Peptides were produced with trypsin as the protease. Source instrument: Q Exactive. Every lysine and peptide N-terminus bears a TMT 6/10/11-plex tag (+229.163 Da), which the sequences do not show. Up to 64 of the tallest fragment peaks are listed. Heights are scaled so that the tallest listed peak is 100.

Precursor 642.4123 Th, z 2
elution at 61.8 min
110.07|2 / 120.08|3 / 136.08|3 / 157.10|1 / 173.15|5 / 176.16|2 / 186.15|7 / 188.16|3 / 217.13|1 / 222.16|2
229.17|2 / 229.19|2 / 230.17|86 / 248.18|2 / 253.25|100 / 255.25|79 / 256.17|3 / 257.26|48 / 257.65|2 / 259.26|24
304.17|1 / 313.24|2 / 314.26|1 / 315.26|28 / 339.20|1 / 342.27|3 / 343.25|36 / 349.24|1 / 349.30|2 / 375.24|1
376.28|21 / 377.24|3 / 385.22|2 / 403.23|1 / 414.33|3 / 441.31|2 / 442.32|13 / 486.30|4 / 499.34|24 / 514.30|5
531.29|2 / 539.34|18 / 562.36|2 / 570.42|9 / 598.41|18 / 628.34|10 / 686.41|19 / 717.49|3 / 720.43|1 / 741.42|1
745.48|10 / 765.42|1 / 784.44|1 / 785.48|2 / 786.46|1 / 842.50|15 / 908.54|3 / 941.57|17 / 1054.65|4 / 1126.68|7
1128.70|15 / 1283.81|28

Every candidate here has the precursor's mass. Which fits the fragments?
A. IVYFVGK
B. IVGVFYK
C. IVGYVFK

The answer is IVGVFYK, option B.

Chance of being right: 99%
Peak annotations: 376.28 is y1, 539.34 is y2, 686.41 is y3, 785.48 is y4, 842.50 is y5, 941.57 is y6, 343.25 is b1, 442.32 is b2, 499.34 is b3, 598.41 is b4, 745.48 is b5, 908.54 is b6, 315.26 is a1, 414.33 is a2, 570.42 is a4, 717.49 is a5, 1283.81 is parent, 256.17 is VGV internal, 304.17 is GVF internal, 403.23 is VGVF internal, 120.08 is imm(F), 136.08 is imm(Y), 230.17 is whole tag